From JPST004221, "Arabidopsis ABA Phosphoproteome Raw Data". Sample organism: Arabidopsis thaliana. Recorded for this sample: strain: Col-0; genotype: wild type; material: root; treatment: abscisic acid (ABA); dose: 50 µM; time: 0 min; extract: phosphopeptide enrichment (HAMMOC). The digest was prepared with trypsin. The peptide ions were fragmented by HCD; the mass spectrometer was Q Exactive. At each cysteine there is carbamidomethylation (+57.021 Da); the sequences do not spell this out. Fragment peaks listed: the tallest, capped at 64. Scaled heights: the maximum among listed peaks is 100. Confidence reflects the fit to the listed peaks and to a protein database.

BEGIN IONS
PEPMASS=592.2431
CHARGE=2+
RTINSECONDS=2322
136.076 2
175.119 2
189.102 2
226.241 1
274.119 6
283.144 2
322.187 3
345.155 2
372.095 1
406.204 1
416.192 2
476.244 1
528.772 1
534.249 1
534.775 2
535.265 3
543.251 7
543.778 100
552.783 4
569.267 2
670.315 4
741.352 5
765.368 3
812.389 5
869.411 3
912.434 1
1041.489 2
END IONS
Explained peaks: 136.076 is Imm-Y; 175.119 is y1; 274.119 is b3-H3PO4; 345.155 is b4-H3PO4; 372.095 is b3; 406.204 is y4; 416.192 is b5-H3PO4; 543.251 is prec-H3PO4^2; 569.267 is y5; 670.315 is y6; 741.352 is y7; 812.389 is y8; 869.411 is y9
Rank 1: S[Phospho]FGAATYSSGR
Estimated confidence: 99%
Modified residues: phosphorylation on S1
Molecular formula: C47H71N14O20P
Calculated monoisotopic mass: 1182.4707 Da
Precursor error: +0.8 ppm
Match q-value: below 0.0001